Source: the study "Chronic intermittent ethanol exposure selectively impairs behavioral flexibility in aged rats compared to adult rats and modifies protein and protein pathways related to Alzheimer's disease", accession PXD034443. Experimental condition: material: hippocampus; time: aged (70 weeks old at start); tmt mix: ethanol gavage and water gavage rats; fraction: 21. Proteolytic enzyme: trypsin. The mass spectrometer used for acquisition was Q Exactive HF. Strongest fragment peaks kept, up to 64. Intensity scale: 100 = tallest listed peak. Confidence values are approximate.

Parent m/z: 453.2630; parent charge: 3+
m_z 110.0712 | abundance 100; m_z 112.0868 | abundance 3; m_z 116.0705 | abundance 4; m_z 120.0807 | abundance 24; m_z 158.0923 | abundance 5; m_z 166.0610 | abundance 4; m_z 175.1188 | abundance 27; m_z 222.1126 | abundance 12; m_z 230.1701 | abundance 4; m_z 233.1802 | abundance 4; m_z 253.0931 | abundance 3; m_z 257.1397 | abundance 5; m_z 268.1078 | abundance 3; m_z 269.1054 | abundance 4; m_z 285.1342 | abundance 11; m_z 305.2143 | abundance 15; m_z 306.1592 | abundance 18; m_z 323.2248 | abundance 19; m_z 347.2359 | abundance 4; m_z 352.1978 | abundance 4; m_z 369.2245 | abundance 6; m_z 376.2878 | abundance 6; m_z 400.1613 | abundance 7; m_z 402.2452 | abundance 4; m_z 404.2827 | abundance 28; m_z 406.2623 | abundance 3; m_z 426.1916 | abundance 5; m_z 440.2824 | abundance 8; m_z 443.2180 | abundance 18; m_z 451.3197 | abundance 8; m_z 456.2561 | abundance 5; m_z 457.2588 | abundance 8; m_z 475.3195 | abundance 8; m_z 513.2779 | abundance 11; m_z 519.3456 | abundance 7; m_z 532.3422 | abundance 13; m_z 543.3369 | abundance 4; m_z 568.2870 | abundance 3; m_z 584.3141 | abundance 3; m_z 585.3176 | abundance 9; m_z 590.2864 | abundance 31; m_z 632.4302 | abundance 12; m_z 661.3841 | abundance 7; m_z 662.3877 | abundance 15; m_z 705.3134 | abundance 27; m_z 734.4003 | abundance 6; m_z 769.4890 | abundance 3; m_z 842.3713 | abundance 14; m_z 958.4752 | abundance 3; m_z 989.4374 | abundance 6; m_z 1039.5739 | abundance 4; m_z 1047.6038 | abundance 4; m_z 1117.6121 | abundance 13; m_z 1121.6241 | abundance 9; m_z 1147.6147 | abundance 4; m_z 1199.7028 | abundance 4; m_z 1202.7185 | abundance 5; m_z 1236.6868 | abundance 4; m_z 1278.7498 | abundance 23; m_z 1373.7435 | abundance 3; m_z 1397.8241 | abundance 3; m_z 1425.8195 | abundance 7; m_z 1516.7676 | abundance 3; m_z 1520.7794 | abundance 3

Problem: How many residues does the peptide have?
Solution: It contains 9 residues.

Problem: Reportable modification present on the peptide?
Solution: Yes. Reportable: a TMTpro tag on the N-terminus.

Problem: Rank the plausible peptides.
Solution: [TMTpro]-VQELQSPPR
Match confidence: very strong, 99%

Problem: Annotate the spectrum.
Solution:
m/z 175.1188: y1
m/z 369.2245: y3
m/z 456.2561: y4
m/z 584.3141: y5
m/z 404.2827: b1
m/z 532.3422: b2
m/z 661.3841: b3
m/z 158.0923: y1-NH3
m/z 352.1978: y3-NH3
m/z 376.2878: a1
m/z 112.0868: Imm-R-NH3
m/z 305.2143: intact tag

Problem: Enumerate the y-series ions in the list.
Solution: y1, y3, y4 and y5.

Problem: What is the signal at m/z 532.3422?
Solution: The peak at m/z 532.3422 is the ion b2, which here means the first 2 residues (VQ), charge 1+.

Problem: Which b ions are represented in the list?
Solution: b1, b2 and b3.